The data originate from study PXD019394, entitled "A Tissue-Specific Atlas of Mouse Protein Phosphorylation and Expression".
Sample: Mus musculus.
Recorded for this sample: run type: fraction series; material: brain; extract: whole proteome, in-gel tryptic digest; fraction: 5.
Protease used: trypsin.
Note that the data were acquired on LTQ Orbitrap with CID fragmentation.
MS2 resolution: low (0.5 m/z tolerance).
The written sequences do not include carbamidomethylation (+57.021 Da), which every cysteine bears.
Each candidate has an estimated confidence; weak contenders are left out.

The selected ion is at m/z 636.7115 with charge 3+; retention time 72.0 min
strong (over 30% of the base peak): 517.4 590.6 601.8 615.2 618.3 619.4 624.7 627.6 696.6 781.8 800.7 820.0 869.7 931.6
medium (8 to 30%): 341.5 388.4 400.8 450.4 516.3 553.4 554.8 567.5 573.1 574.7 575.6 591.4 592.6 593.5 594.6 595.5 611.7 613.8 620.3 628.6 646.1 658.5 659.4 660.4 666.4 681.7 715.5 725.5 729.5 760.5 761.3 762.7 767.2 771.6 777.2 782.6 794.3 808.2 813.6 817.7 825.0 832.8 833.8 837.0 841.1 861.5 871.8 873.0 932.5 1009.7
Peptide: VAVPLLSSGGQVAVLELQK - high
Modified residues: none
Chemical formula: C86H150N22O26
Calculated mass: 1907.1092 Da
Intensity explained: 33%
Bond coverage: 11 of 18
Source protein: Coronin-7 (Coro7, Q9D2V7)
Taxon: Mus musculus
Order not fixed by the main ion series: V1-A2, S8-Q11, V14-L15, Q18-K19
Peak assignments: 388.4 (y3), 450.4 (y8^2+), 517.4 (y4), 554.8 (b12^2+), 590.6 (b13^2+), 593.5 (b6), 615.2 (y12^2+), 658.5 (y13^2+), 696.6 (b15^2+), 729.5 (y6), 771.6 (y15^2+), 800.7 (y7), 817.7 (b17^2+), 820.0 (y16^2+), 869.7 (y17^2+), 1009.7 (b11 or y9-H2O)